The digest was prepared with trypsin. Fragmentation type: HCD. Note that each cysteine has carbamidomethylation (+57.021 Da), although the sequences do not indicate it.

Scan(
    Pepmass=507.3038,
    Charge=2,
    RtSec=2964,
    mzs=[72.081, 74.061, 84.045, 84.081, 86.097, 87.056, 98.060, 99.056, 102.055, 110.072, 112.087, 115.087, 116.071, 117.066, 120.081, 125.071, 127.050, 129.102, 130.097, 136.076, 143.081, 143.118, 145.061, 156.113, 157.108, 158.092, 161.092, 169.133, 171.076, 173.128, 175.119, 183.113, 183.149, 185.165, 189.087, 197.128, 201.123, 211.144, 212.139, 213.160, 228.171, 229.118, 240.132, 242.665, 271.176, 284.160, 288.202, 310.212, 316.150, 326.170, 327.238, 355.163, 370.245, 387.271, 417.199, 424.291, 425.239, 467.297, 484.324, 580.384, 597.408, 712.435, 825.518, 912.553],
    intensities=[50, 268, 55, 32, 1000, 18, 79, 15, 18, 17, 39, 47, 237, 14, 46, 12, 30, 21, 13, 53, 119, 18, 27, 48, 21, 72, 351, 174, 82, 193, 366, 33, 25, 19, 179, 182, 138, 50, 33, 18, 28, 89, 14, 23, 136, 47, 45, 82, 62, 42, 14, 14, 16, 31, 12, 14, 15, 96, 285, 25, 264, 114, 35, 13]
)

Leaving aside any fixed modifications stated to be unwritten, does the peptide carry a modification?
The answer is no.

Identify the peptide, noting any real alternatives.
{"TSLDLPVLR": 0.99}

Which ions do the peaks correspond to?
{"imm(V)": 72.081, "a(1)": 74.061, "imm(L/I)": 86.097, "imm(R-NH3)": 112.087, "y(1)-H2O": 157.108, "y(1)-NH3": 158.092, "a(2)": 161.092, "internal-PV-CO": 169.133, "b(2)-H2O": 171.076, "internal-SL-CO": 173.128, "y(1)": 175.119, "internal-SL-H2O": 183.113, "internal-LP-CO": 183.149, "internal-VL-CO": 185.165, "b(2)": 189.087, "internal-PV": 197.128, "internal-SL": 201.123, "internal-LP": 211.144, "internal-VL": 213.160, "internal-LD": 229.118, "y(4)++": 242.665, "y(2)-NH3": 271.176, "b(3)-H2O": 284.160, "y(2)": 288.202, "internal-LPV": 310.212, "internal-SLD": 316.150, "internal-DLP": 326.170, "y(3)-NH3": 370.245, "y(3)": 387.271, "b(4)": 417.199, "internal-DLPV": 425.239, "y(4)-NH3": 467.297, "y(4)": 484.324, "y(5)-NH3": 580.384, "y(5)": 597.408, "y(6)": 712.435, "y(7)": 825.518, "y(8)": 912.553}

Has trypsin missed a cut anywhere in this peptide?
No missed cleavages.

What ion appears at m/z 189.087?
The signal at m/z 189.087 is annotated b(2): the first 2 residues (TS), charge 1+.

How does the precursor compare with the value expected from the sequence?
The deviation from the calculated m/z of 507.3031 is +1.3 ppm.

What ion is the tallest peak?
m/z 86.097 = imm(L/I); the immonium ion of leucine or isoleucine.